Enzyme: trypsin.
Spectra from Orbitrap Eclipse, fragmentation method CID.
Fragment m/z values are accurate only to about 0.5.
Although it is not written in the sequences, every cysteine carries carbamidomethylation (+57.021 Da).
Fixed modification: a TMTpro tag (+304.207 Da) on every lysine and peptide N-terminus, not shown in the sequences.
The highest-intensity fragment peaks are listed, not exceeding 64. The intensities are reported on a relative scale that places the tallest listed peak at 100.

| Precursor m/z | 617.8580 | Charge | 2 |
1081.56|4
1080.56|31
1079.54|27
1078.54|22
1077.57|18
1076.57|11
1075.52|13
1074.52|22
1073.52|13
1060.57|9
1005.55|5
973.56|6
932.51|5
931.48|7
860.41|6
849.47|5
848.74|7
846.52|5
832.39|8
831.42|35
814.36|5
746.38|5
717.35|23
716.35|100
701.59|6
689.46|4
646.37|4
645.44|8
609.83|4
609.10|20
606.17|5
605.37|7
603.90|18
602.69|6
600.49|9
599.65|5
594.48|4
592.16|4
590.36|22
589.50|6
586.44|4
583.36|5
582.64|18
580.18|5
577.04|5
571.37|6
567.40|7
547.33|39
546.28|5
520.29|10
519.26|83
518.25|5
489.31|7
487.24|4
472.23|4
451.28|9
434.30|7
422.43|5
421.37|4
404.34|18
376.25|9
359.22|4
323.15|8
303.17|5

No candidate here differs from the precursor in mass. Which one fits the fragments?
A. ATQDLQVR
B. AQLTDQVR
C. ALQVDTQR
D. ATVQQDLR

C, that is, ALQVDTQR.

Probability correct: 95%
Fragment ions: [(303.17, "y2 +QR"), (404.34, "y3 +T"), (519.26, "y4 +D"), (746.38, "y6 +QV"), (376.25, "b1 +A"), (489.31, "b2 +L"), (716.35, "b4 +QV"), (831.42, "b5 +D"), (932.51, "b6 +T"), (1060.57, "b7 +Q"), (600.49, "b3-NH3"), (814.36, "b5-NH3"), (589.50, "a3"), (609.10, "precursor-H2O 2+"), (520.29, "y4 iso1"), (717.35, "b4 iso1"), (832.39, "b5 iso1")]